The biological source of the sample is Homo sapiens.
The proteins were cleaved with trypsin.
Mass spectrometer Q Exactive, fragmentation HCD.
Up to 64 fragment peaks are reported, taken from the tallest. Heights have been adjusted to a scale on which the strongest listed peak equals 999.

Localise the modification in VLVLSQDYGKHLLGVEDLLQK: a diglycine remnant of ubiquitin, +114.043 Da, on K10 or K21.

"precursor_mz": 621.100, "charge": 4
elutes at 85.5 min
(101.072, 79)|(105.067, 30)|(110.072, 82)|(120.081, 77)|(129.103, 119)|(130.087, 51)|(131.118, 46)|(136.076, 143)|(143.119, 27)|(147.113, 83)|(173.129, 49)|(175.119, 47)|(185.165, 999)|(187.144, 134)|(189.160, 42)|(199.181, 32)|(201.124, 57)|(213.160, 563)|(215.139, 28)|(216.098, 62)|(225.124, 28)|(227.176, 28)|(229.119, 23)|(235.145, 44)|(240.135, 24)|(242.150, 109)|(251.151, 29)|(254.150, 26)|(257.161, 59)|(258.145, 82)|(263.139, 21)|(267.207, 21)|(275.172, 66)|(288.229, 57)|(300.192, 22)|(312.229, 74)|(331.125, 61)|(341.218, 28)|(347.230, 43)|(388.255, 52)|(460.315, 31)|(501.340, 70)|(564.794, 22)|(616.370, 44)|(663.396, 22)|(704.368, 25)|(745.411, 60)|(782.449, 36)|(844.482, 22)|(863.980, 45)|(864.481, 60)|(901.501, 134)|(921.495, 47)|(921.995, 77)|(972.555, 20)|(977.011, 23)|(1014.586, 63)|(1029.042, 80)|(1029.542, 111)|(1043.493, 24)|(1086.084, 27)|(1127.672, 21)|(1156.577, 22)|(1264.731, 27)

y1 at 147.113, y4 at 501.340 and y8 at 901.501 can be matched with the modification on K10, but not with it on K21. The modification sits at K10, so the peptide is VLVLSQDYGK(gg)HLLGVEDLLQK.

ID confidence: 0.99
Fragment ions: 185.17 is a2; 213.16 is b2; 136.08 is imm Y; 901.50 is y8; 129.10 is y1-H2O; 1029.54 is y17 2+ M+1; 242.15 is int. LQ; 147.11 is y1; 110.07 is imm H; 258.15 is y2-NH3; 1029.04 is y17 2+; 101.07 is imm Q; 922.00 is y15 2+ M+1; 312.23 is b3; 501.34 is y4; 275.17 is y2; 1014.59 is y9; 216.10 is int. SQ; 331.13 is int. SQD; 864.48 is y14 2+ M+1; 745.41 is y6; 257.16 is y2-H2O; 201.12 is int. LS; 388.26 is y3; 130.09 is y1-NH3; 173.13 is int. LS-CO; 921.50 is y15 2+; 863.98 is y14 2+; 616.37 is y5; 782.45 is y13 2+; 199.18 is int. LL-CO; 251.15 is int. HL; 227.18 is int. LL; 1264.73 is y11; 977.01 is y16-NH3 2+; 229.12 is int. VE; 300.19 is int. VLS; 844.48 is y7; 1127.67 is y10